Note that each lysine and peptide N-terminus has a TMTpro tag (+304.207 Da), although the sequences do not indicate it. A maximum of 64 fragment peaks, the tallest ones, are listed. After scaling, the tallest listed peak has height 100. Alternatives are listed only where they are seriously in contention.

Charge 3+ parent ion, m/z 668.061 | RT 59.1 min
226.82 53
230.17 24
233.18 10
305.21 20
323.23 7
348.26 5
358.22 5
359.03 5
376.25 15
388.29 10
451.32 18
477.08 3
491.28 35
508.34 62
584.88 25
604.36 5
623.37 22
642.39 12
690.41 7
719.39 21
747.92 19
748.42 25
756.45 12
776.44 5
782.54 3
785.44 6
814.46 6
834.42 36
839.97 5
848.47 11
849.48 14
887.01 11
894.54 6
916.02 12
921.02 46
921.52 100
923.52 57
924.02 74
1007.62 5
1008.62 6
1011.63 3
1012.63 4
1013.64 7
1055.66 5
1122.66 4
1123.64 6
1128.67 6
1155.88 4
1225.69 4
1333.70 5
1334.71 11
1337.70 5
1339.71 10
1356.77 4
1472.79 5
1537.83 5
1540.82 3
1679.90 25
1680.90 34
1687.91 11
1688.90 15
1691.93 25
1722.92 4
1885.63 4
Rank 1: ADLDDIKDGK, probability 0.99
Modified residues: only the fixed ones | Formula: C69[13C]21H151N15[15N]6O28 | Calculated mass: 2001.1564 Da | Share of listed intensity explained: 33% | Bonds covered: 9 of 9 | Measured neutral mass: 2001.161 Da | Order not fixed by the main ion series: none
Matched peaks:
226.82 53 n/a
230.17 24 n/a
233.18 10 n/a
305.21 20 cleaved tag
323.23 7 n/a
348.26 5 a1
358.22 5 n/a
359.03 5 n/a
376.25 15 b1
388.29 10 n/a
451.32 18 y1
477.08 3 n/a
491.28 35 b2
508.34 62 y2
584.88 25 y5++
604.36 5 b3
623.37 22 y3
642.39 12 y6++
690.41 7 b7++
719.39 21 b4
747.92 19 b8++
748.42 25 b8++ M+1
756.45 12 y8++
776.44 5 n/a
782.54 3 n/a
785.44 6 n/a
814.46 6 n/a
834.42 36 b5
839.97 5 n/a
848.47 11 n/a
849.48 14 n/a
887.01 11 n/a
894.54 6 n/a
916.02 12 n/a
921.02 46 n/a
921.52 100 n/a
923.52 57 n/a
924.02 74 n/a
1007.62 5 n/a
1008.62 6 n/a
1011.63 3 n/a
1012.63 4 n/a
1013.64 7 n/a
1055.66 5 y4
1122.66 4 n/a
1123.64 6 n/a
1128.67 6 n/a
1155.88 4 n/a
1225.69 4 n/a
1333.70 5 n/a
1334.71 11 n/a
1337.70 5 n/a
1339.71 10 n/a
1356.77 4 n/a
1472.79 5 n/a
1537.83 5 n/a
1540.82 3 n/a
1679.90 25 n/a
1680.90 34 n/a
1687.91 11 n/a
1688.90 15 n/a
1691.93 25 n/a
1722.92 4 n/a
1885.63 4 n/a

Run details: Proteolytic enzyme: trypsin. The spectra were recorded on Orbitrap Fusion Lumos.